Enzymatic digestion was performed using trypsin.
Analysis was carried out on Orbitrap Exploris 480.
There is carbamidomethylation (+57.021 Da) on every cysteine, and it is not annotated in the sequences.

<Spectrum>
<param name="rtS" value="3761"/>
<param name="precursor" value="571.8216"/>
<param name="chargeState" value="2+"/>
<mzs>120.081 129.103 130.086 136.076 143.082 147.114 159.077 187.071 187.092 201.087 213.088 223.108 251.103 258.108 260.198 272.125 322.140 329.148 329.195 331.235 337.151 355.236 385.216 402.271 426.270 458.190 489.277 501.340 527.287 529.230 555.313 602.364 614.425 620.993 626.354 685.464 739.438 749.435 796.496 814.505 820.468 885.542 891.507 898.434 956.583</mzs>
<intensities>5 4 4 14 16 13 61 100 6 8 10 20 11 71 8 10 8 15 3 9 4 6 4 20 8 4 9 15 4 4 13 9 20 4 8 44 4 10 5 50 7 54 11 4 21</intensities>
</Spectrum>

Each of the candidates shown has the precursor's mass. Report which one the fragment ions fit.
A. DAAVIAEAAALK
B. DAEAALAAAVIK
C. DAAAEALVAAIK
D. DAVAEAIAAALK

C, i.e. DAAAEALVAAIK.

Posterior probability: 0.99
Peak identities: y1-H2O+ = 129.103, y1-NH3+ = 130.086, internal-AA = 143.082, y1+ = 147.114, a2+ = 159.077, b2+ = 187.071, internal-AE = 201.087, b3+ = 258.108, y2+ = 260.198, internal-AAE = 272.125, b4+ = 329.148, y3+ = 331.235, internal-ALVA = 355.236, y4+ = 402.271, b5+ = 458.190, y5+ = 501.340, b6+ = 529.230, y6+ = 614.425, y7+ = 685.464, y8-H2O+ = 796.496, y8+ = 814.505, y9+ = 885.542, y10+ = 956.583